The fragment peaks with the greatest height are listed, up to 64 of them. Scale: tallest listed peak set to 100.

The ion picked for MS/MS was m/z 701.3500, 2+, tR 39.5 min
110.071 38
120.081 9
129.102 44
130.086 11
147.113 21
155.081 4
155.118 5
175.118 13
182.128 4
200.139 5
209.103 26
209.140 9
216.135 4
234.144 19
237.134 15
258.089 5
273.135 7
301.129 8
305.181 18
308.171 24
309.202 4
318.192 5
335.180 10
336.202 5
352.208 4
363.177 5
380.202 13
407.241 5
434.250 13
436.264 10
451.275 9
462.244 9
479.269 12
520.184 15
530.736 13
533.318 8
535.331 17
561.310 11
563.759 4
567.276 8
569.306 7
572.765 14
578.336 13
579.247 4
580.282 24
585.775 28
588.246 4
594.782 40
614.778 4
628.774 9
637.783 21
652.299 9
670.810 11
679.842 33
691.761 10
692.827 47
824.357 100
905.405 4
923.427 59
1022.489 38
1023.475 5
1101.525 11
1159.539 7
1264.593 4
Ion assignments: {"immonium H": 110.071, "immonium F": 120.081, "y_1-18": 129.102, "y_1-17": 130.086, "y_1": 147.113, "internal AH": 209.103, "internal HV-28": 209.140, "y_2-18": 216.135, "y_2": 234.144, "internal HV": 237.134, "internal PC[Carbamidomethyl]": 258.089, "y_3": 305.181, "internal AHV": 308.171, "internal HVV": 336.202, "a_3": 352.208, "b_3-17": 363.177, "b_3": 380.202, "internal AHVV": 407.241, "a_4": 451.275, "b_4-17": 462.244, "b_4": 479.269, "internal PC[Carbamidomethyl]FD": 520.184, "b_5-17": 561.310, "y_5": 567.276, "b_5": 578.336, "y_10^2": 580.282, "parent-17^2": 692.827, "y_7": 824.357, "y_8-18": 905.405, "y_8": 923.427, "y_9": 1022.489}
Candidates:
1. [Carbamyl]-KAHVVPC[Carbamidomethyl]FDASK: 0.98
Molecular formula: C61H96N18O18S
Mass error: -1.2 ppm
Share of listed intensity explained: 64%
Protein match: Filamin-A (FLNA, P21333)
Location: 1151-1162
Observed mass: 1400.685 Da
Order taken from the database: K1-A2, P6-C7, F8-D9

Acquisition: The sample comes from Homo sapiens. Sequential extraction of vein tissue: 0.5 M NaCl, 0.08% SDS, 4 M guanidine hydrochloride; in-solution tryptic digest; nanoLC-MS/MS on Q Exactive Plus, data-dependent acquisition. Conditions of this sample: material: saphenous vein tissue; clinical group: varicose vein; extract: 4 M guanidine hydrochloride extract. Fragmentation = HCD.